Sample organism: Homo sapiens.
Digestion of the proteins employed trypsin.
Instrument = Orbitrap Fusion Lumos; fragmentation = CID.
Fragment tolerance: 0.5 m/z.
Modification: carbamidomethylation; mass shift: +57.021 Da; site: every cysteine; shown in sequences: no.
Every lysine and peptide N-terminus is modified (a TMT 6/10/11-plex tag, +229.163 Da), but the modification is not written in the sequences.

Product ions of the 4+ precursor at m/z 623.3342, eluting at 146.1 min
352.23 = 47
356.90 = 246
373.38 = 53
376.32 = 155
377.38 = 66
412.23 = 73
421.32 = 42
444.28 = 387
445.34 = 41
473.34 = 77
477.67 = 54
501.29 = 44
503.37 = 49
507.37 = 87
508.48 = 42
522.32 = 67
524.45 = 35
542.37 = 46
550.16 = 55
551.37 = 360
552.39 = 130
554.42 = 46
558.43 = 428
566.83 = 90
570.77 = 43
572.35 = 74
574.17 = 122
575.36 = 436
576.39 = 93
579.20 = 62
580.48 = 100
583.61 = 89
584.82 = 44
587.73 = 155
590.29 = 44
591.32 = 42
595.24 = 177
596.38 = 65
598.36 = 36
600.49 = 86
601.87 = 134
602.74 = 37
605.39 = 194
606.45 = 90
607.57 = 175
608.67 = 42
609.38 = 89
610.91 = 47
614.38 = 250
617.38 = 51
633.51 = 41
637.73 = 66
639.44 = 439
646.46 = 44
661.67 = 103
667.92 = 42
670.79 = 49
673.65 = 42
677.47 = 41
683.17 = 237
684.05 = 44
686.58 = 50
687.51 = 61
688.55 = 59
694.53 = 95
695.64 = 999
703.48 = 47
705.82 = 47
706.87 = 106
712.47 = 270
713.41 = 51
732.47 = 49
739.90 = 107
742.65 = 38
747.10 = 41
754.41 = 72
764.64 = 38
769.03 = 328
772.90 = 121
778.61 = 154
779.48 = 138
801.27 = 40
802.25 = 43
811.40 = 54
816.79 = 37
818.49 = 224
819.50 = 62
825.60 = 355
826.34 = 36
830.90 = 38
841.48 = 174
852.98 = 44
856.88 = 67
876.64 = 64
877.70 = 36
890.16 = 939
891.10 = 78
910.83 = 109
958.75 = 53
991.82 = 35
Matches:
1) LCAEDVKDFLEHMAVVR (confident, 99%)
Matched intensity: 51% | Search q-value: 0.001 | From protein: DNA-directed RNA polymerase III subunit RPC5 (POLR3E, Q9NVU0) | Location: 377-393 | Protein's organism: Homo sapiens | Observed mass: 2489.308 Da | Order not fixed by the main ion series: L1-C2, A3-E4, V6-D8, V15-R17
Fragment annotation: 356.90 [y6^2+]; 373.38 [y3]; 444.28 [y4]; 445.34 [y4 isotope]; 503.37 [b2]; 551.37 [y9^2+]; 558.43 [y12^3+]; 575.36 [y5]; 576.39 [y5 isotope]; 639.44 [b12^3+]; 695.64 [b8^2+]; 703.48 [b4]; 712.47 [y6]; 713.41 [y6 isotope]; 769.03 [b9^2+]; 778.61 [y11-H2O^2+]; 818.49 [b5]; 819.50 [b5 isotope]; 825.60 [b10^2+]; 841.48 [y7]; 890.16 [b11^2+]